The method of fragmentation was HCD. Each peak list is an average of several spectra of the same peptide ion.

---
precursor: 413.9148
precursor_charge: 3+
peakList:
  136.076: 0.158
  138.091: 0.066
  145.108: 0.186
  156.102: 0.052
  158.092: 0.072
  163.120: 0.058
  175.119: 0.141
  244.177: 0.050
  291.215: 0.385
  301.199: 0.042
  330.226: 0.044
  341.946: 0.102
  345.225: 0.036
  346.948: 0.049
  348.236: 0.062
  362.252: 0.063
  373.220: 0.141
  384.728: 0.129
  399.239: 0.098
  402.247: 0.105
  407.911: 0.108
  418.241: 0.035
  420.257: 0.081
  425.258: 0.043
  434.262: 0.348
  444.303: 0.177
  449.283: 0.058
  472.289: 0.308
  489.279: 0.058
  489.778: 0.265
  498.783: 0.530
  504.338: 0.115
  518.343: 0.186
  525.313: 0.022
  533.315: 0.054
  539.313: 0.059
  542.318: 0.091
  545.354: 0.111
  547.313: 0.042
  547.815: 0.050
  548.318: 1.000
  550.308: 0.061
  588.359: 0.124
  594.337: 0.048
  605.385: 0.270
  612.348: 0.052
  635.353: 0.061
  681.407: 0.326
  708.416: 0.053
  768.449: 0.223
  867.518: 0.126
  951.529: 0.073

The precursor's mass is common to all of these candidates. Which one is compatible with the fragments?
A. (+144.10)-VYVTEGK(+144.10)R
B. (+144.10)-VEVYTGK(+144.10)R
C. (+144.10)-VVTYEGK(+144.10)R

Answer: B
b and y ion matches: 5 for A, 13 for B and 6 for C.

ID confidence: 99%
Interpreted peaks: {"498.783": "y7++", "434.262": "y6++", "472.289": "b3+", "605.385": "y4+", "489.778": "y7-H2O++", "768.449": "y5+", "145.108": "tag ion", "136.076": "Imm-Y", "373.220": "b2+", "175.119": "y1+", "384.728": "y5++", "867.518": "y6+", "588.359": "y4-NH3+", "504.338": "y3+", "407.911": "prec-H2O+++", "158.092": "y1-NH3+", "635.353": "b4+", "533.315": "b7++", "244.177": "b1+", "594.337": "int(YTGK(+144.10))", "330.226": "int(GK(+144.10))", "425.258": "y6-H2O++", "345.225": "a2+"}